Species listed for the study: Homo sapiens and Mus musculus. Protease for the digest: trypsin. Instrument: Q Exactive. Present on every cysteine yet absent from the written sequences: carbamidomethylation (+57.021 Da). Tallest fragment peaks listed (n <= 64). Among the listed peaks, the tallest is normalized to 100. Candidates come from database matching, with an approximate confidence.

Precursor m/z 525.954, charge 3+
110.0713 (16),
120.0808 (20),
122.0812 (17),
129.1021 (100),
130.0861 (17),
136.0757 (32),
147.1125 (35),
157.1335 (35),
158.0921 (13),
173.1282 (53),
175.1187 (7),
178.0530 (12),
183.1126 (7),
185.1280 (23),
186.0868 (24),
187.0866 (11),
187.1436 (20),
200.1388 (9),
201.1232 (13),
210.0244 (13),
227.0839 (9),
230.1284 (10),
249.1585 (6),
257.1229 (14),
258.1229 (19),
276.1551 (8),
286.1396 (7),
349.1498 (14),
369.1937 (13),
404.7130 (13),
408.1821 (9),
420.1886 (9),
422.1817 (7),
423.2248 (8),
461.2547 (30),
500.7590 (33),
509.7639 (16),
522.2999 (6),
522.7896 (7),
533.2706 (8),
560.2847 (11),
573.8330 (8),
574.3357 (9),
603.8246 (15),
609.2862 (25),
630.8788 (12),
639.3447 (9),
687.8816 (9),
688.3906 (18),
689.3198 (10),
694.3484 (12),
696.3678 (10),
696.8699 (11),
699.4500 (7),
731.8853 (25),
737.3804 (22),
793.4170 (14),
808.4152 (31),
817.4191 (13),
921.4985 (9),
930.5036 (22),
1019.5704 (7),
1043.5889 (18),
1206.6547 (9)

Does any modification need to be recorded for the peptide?
Nope.

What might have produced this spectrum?
IANAYIIKEHFEK, almost certain, 99%

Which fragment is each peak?
- y1, 147.1125
- y2, 276.1551
- y3, 423.2248
- y4, 560.2847
- y5, 689.3198
- y6, 817.4191
- y7, 930.5036
- y8, 1043.5889
- y8^2, 522.2999
- y9, 1206.6547
- y9^2, 603.8246
- y10^2, 639.3447
- y11^2, 696.3678
- y12^2, 731.8853
- b2, 185.1280
- b5, 533.2706
- y1-H2O, 129.1021
- y1-NH3, 130.0861
- a2, 157.1335
- internal ANA, 257.1229
- internal NAY, 349.1498
- internal ANAY, 420.1886
- imm H, 110.0713
- imm F, 120.0808
- imm Y, 136.0757
- y11^2 isotope, 696.8699